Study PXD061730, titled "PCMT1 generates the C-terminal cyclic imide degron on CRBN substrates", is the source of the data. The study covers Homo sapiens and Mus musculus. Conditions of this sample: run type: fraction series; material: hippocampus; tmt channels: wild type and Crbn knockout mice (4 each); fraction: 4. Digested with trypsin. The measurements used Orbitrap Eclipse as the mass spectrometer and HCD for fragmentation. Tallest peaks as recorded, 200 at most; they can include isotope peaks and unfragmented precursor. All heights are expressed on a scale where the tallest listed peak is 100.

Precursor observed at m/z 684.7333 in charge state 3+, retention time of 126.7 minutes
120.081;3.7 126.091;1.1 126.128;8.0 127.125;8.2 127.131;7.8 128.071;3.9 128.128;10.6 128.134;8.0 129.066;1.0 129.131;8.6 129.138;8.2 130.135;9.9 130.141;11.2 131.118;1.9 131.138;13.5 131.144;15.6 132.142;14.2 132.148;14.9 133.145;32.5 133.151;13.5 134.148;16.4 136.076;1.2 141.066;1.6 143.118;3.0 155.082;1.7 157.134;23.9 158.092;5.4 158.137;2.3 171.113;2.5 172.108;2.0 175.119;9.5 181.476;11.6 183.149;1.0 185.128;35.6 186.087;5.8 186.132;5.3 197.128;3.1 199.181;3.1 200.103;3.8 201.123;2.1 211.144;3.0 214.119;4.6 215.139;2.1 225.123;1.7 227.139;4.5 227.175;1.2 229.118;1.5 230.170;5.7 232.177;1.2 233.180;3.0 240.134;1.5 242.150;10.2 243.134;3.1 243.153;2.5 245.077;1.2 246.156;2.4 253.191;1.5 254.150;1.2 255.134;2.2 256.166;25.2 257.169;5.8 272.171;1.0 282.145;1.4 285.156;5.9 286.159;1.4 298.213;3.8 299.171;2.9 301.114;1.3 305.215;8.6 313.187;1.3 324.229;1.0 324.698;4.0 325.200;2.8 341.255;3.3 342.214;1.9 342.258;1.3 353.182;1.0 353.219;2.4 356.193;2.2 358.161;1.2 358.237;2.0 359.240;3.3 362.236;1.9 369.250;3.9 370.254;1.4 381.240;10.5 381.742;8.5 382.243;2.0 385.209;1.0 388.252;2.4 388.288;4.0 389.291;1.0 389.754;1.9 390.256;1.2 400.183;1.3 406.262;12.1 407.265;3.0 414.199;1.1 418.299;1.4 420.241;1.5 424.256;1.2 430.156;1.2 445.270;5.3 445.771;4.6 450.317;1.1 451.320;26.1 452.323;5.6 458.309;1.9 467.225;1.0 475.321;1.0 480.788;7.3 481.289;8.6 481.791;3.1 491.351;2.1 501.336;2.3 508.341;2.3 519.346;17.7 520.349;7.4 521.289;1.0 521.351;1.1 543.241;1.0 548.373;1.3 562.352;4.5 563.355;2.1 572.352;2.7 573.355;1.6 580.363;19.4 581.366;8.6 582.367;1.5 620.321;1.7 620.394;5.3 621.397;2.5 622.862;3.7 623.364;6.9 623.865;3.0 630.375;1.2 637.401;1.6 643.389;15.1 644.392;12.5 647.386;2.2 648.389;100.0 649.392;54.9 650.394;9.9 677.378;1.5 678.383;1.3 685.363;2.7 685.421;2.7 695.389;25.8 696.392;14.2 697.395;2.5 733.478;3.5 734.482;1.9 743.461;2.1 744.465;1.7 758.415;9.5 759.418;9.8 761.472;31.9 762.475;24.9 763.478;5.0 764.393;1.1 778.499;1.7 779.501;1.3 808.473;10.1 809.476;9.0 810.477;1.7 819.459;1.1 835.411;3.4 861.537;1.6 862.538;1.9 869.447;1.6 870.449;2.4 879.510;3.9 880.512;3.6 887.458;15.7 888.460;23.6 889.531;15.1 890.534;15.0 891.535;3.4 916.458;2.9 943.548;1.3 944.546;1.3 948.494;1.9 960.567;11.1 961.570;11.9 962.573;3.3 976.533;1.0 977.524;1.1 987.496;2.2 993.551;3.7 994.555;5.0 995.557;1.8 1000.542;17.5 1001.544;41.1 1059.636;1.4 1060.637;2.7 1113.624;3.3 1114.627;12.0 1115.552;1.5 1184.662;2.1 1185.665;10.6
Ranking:
  [TMTpro]-TIEIQAVNALDEK[TMTpro] (prob. 0.99)
Molecular formula: C78[13C]14H156N18[15N]4O29
Error: +1.0 ppm
Share of listed intensity explained: 57%
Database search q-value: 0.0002
Organism: Mus musculus
Precursor neutral mass: 2051.178 Da
Residues the ladder does not order: none
Fragment ions: 126.128 is reporter; 127.125 is reporter; 127.131 is reporter; 128.128 is reporter; 128.134 is reporter; 129.131 is reporter; 129.138 is reporter; 130.135 is reporter; 130.141 is reporter; 131.138 is reporter; 131.144 is reporter; 132.142 is reporter; 132.148 is reporter; 133.145 is reporter; 133.151 is reporter; 134.148 is reporter; 285.156 is int AVN; 286.159 is int AVN isotope; 299.171 is int QAV; 305.215 is whole tag; 313.187 is int IQA; 356.193 is int AVNA; 358.161 is int LDE; 406.262 is b1; 407.265 is b1 isotope; 414.199 is int NALD; 451.320 is y1; 452.323 is y1 isotope; 491.351 is a2; 501.336 is b2-H2O; 519.346 is b2; 520.349 is b2 isotope; 521.351 is b2 2nd isotope; 562.352 is y2-H2O; 563.355 is y2-H2O isotope; 580.363 is y2; 581.366 is y2 isotope; 582.367 is y2 2nd isotope; 620.394 is a3; 621.397 is a3 isotope; 630.375 is b3-H2O; 648.389 is b3; 649.392 is b3 isotope; 650.394 is b3 2nd isotope; 677.378 is y3-H2O; 678.383 is y3-H2O isotope; 695.389 is y3; 696.392 is y3 isotope; 697.395 is y3 2nd isotope; 733.478 is a4; 734.482 is a4 isotope; 743.461 is b4-H2O; 744.465 is b4-H2O isotope; 758.415 is y11-H2O²⁺; 761.472 is b4; 762.475 is b4 isotope; 763.478 is b4 2nd isotope; 808.473 is y4; 809.476 is y4 isotope; 810.477 is y4 2nd isotope; 861.537 is a5; 879.510 is y5; 880.512 is y5 isotope; 889.531 is b5; 890.534 is b5 isotope; 891.535 is b5 2nd isotope; 943.548 is b6-NH3; 944.546 is b6-NH3 isotope; 960.567 is b6; 961.570 is b6 isotope; 962.573 is b6 2nd isotope; 976.533 is y6-NH3; 993.551 is y6; 1059.636 is b7